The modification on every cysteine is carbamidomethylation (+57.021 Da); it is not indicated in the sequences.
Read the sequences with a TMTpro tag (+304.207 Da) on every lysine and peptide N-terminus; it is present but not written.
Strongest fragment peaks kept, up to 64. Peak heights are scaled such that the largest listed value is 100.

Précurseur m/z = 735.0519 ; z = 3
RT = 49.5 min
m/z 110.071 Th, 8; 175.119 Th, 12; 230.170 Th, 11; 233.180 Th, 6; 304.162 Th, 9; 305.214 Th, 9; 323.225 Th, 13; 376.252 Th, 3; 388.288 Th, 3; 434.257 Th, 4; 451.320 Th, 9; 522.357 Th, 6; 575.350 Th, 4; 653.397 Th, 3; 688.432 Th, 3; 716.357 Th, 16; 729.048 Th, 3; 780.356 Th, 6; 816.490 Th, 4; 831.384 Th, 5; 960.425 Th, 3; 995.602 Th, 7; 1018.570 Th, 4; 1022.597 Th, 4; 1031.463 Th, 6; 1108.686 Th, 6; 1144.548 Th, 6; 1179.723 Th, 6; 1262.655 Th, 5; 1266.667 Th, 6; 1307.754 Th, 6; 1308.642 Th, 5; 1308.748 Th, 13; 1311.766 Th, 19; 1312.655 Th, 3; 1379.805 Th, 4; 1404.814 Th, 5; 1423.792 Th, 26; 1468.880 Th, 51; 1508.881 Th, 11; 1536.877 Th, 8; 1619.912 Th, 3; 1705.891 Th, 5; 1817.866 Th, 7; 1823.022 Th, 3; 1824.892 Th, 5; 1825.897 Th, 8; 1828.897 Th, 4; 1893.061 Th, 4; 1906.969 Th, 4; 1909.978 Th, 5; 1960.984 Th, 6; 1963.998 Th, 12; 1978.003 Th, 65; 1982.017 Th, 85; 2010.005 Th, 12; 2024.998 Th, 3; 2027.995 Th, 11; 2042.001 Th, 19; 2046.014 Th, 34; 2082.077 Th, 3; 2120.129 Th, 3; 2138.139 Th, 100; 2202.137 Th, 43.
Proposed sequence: EKELAEDIM(ox)SEER (probable, 90%)
Calculated mass: 2202.1335 Da
Precursor mass error: +0.2 ppm
Explained intensity: 19%
Backbone bonds with an ion: 8 of 12
Precursor neutral mass: 2202.134 Da
Stretches of unproven order: K2-E3, E6-D7, M9-E11
Peaks accounted for: b7 (1423.792) | y6-CH4SO (716.357) | y1 (175.119) | a8 (1508.881) | y2 (304.162) | tag ion (305.214) | b8 (1536.877) | b3 (995.602) | b5 (1179.723) | b4 (1108.686) | y6 (780.356) | y9-CH4SO (1031.463) | y10-CH4SO (1144.548) | y12-CH4SO (1705.891) | y7-CH4SO (831.384) | b1 (434.257) | precursor-H2O+++ (729.048) | y8-CH4SO (960.425) | b9-CH4SO (1619.912)

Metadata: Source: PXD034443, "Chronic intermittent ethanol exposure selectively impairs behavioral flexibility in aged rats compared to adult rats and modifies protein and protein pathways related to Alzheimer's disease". Sampled organism(s): Rattus norvegicus. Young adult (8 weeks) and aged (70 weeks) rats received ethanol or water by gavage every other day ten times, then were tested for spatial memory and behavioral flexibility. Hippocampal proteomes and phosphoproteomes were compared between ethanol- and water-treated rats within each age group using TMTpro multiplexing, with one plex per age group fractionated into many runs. Sample details: material: hippocampus; time: aged (70 weeks old at start); tmt mix: ethanol gavage and water gavage rats; fraction: 11. The digest was prepared with trypsin. Spectra were acquired on Q Exactive HF.